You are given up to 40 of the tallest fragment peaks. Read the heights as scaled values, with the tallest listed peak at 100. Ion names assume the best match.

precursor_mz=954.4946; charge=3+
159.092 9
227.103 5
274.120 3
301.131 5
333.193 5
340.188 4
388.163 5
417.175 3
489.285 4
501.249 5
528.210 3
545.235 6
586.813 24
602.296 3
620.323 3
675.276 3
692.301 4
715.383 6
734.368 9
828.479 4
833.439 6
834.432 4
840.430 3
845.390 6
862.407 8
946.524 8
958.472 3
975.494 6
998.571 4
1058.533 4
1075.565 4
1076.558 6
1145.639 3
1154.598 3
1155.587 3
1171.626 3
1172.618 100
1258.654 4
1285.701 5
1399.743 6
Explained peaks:
mz,ion
333.193,y2+
489.285,y4+
620.323,y5+
734.368,y6+
833.439,y7+
946.524,y8+
1075.565,y9+
1172.618,y10+
586.813,y10++
1285.701,y11+
1399.743,y12+
417.175,b4+
545.235,b5+
692.301,b6+
862.407,b8+
975.494,b9+
1154.598,y10-H2O+
1155.587,y10-NH3+
528.210,b5-NH3+
675.276,b6-NH3+
845.390,b8-NH3+
958.472,b9-NH3+
1058.533,b10-H2O+
1258.654,b12-H2O+
227.103,int PE
274.120,int SW
301.131,int WN
340.188,int IPE
388.163,int SWN
501.249,int LSWN
159.092,Imm-W
Suggested sequence: SSQNQFGILTLSWNIPELVNMGVWK
Est. probability: 99%
Alternative assignments: none
PTMs: none
Elemental formula: C131H201N33O37S
Calculated mass: 2860.4582 Da
Error: +1.3 ppm
Explained intensity: 88%
Bonds covered: 15 of 24

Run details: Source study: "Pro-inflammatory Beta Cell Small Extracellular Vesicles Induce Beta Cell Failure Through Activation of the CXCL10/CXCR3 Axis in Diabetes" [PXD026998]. Sample species: Mus musculus. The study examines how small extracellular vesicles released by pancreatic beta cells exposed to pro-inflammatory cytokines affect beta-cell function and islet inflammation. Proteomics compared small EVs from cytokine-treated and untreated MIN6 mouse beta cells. Experimental condition: strain: MIN6; material: small extracellular vesicles from beta cells; treatment: pro-inflammatory cytokines. Protein cleavage by trypsin. Fragment spectra were generated by HCD and measured on Orbitrap Fusion Lumos.